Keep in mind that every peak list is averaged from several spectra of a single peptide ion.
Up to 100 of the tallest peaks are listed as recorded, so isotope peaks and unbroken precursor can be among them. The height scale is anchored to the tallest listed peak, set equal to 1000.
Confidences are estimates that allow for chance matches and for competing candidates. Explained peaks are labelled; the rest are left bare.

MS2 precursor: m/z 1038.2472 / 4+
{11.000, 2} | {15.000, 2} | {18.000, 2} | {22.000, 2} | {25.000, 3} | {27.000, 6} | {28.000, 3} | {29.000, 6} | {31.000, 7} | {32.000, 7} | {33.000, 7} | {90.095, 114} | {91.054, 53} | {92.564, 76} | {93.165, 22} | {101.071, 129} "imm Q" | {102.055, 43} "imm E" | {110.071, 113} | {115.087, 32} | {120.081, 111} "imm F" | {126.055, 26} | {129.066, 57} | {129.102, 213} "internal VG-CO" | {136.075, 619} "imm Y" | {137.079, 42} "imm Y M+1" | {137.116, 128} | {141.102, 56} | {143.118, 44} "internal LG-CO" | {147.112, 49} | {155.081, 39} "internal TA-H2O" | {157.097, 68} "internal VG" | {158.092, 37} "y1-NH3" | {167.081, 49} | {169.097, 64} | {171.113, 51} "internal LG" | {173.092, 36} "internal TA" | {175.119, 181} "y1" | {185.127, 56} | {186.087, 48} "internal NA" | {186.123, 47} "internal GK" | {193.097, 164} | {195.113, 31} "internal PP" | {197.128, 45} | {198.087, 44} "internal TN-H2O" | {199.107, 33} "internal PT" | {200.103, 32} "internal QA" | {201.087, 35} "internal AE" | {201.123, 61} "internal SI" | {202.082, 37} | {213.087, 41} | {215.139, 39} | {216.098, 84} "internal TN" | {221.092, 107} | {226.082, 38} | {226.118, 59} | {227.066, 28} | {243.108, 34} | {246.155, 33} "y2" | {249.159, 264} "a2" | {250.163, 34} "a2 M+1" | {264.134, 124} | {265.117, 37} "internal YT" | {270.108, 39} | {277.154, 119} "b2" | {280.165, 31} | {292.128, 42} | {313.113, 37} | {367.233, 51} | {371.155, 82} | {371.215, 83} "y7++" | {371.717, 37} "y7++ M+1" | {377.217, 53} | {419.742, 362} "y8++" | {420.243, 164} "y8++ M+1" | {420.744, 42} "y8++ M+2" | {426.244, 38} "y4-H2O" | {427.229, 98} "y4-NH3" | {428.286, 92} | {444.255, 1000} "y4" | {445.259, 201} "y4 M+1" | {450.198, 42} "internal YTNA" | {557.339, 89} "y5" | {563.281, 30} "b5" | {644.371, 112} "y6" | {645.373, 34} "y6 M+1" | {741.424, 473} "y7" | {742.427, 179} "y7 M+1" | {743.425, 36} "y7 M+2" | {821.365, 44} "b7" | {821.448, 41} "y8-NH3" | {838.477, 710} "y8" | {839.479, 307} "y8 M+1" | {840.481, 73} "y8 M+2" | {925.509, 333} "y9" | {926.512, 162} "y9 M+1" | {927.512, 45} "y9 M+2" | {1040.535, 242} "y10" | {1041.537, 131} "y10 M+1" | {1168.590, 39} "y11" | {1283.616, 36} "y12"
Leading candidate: IYTNAEELVGKPFRDLGEVSGDSCQASN(+0.98)QDSPPSIPTAR
P(correct): 90%
Mods: deamidation on N28 | Elemental formula: C176H277N49O65S | Intensity explained: 79% | Protein match: Outer membrane lipoprotein RcsF (rcsF, P69411) | Protein's organism: Escherichia coli

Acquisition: organism=Escherichia coli. The method of fragmentation was HCD.